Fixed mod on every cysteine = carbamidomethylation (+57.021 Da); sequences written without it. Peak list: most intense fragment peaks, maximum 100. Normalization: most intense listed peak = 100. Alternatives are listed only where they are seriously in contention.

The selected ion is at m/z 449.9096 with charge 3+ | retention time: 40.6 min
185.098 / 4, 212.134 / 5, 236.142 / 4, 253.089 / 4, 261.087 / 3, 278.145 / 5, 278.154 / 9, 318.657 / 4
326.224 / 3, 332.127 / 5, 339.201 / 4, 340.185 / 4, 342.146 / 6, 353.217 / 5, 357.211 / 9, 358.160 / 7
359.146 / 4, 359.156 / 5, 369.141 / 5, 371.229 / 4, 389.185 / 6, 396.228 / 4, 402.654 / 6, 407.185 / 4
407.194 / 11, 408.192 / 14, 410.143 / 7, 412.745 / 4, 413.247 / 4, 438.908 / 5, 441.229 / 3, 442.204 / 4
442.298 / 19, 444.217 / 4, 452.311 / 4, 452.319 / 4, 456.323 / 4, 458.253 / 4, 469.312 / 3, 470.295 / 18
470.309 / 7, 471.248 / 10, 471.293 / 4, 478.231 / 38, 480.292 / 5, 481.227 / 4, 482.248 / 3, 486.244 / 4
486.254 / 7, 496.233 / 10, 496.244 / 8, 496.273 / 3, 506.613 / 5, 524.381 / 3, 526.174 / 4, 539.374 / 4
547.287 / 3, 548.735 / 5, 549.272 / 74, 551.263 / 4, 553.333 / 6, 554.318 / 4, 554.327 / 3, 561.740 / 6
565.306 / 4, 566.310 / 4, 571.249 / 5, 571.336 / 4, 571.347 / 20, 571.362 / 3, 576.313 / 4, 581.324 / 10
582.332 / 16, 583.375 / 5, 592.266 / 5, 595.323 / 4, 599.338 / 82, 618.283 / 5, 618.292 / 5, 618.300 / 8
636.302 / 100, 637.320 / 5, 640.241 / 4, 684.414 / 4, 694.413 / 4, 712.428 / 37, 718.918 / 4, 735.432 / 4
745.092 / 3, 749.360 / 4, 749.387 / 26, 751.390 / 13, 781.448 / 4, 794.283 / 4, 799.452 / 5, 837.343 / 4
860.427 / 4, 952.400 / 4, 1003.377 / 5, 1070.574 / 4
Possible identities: {"KLDIELSAAEMK": 0.99}
Modified residues: none
Formula: C58H102N14O20S
Monoisotopic mass: 1346.7116 Da
Precursor error: -3.4 ppm
Intensity explained: 57%
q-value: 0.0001
Stretches of unproven order: K1-D3, M11-K12
Marked peaks: 636.30 (y6), 599.34 (b5), 549.27 (y5), 478.23 (y4), 712.43 (b6), 749.39 (y7), 571.35 (a5), 470.30 (b4), 407.19 (y3), 471.25 (internal LDIE), 581.32 (b5-H2O), 357.21 (b3), 278.15 (y2), 358.16 (internal DIE), 389.19 (y3-H2O), 359.16 (internal SAAE), 618.29 (y6-H2O), 799.45 (b7), 332.13 (internal AEM), 318.66 (y6 2+), 340.19 (b3-NH3), 694.41 (b6-H2O), 1070.57 (b10), 860.43 (y8-H2O), 781.45 (b7-H2O), 339.20 (b3-H2O)

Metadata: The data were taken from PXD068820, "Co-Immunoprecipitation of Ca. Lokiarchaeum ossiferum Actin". The analysed material came from Candidatus Lokiarchaeum ossiferum. Conditions of this sample: material: formaldehyde-crosslinked cell lysate; treatment: anti-Lokiactin antibody pull-down; extract: immunoprecipitation, on-bead digest. Digestion protease: trypsin. Data acquired on timsTOF HT.